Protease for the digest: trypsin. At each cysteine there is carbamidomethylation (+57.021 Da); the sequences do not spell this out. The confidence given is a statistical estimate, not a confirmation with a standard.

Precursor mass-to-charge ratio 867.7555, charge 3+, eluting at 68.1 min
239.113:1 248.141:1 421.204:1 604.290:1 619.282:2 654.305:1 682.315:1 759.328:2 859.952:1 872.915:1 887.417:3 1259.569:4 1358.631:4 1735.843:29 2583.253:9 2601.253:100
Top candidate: HTCGGTLIASNFVLTAAHCISNTR, probability 0.60
Precursor neutral mass: 2600.245 Da
Marked peaks:
239.113,b2
872.915,y16-17(2+)
887.417,y7
1259.569,b12
1358.631,b13
2601.253,parent